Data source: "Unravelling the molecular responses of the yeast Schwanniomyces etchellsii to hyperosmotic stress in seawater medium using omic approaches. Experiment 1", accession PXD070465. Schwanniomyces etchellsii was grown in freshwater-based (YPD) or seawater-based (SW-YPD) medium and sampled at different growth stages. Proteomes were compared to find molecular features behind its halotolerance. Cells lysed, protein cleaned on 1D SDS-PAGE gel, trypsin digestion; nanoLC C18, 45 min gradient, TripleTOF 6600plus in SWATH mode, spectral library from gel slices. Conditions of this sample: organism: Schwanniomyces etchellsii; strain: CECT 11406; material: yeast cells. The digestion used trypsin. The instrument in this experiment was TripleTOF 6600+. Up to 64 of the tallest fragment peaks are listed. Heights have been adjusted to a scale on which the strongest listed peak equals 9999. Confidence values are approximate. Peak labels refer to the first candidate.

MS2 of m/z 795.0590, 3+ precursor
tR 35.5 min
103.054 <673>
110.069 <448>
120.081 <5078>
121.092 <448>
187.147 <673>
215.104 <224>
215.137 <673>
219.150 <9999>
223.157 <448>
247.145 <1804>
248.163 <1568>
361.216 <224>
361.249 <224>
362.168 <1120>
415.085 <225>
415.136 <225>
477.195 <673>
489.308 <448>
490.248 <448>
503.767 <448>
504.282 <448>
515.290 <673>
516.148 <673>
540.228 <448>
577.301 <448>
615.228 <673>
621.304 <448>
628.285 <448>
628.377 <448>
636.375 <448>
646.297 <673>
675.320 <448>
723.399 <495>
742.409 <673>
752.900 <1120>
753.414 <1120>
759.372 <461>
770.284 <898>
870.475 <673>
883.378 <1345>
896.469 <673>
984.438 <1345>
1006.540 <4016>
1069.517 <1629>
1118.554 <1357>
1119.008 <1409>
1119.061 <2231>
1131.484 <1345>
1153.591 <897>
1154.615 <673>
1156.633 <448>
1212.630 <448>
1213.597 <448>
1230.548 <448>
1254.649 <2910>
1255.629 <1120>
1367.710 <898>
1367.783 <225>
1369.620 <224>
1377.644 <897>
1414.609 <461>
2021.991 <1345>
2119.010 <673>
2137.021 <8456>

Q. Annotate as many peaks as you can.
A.
248.16: y2 +TK
361.25: y3 +I
489.31: y4 +Q
636.38: y5 +F
723.40: y6 +S
1006.54: y8 +PW
503.77: y8^2
1153.59: y9 +F
577.30: y9^2
1254.65: y10 +T
1367.71: y11 +L
752.90: y12^2 +H
896.47: y15^2 +STV
2021.99: y17 +DD
2137.02: y18 +D
1118.55: y19^2 +V
247.15: b2 +FV
362.17: b3 +D
477.20: b4 +D
1230.55: b11
1377.64: b12 +F
2119.01: b18-NH3
219.15: a2
215.10: int(VD)
215.14: int(LT)
646.30: int(PWSFQ)
110.07: imm(H)
120.08: imm(F)
1119.06: y19^2 isotope

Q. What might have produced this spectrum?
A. FVDDDSTVHLTFPWSFQITK
Probability correct: 99%
Also possible: -

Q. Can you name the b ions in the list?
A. b2, b3, b4, b11 and b12.